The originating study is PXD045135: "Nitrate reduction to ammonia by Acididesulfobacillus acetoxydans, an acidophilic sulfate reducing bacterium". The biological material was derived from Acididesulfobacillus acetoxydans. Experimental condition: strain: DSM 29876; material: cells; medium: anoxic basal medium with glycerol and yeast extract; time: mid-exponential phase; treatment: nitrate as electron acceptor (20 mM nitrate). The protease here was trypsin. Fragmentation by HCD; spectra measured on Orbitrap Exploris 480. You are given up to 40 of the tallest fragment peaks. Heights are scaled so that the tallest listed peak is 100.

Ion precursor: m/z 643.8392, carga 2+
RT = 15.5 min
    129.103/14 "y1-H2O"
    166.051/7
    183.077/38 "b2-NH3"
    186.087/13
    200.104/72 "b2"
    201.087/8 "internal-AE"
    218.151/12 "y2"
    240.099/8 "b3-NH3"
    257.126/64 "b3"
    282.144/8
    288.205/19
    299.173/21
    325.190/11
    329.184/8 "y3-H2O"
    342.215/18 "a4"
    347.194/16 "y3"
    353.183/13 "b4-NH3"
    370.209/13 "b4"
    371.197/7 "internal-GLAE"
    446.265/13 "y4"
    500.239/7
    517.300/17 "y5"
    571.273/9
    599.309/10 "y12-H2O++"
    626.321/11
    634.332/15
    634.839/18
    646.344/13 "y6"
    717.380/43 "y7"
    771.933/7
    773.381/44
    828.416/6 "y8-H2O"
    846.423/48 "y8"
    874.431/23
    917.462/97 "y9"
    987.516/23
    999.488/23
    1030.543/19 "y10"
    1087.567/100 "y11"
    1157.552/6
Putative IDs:
1. AQGLAEAEAVEAK [99%]
Formula: C54H91N15O21
Monoisotopic mass: 1285.6514 Da
Precursor error: +9.7 ppm
Explained intensity: 71%
Neutral mass: 1285.664 Da
Residues whose order the peaks leave open: A1-Q2, A12-K13
Probable co-eluting peptide: QGIITPETAAER (2+), giving b2 186.087, b3 299.173, y7 773.381, y8 874.431, y9 987.516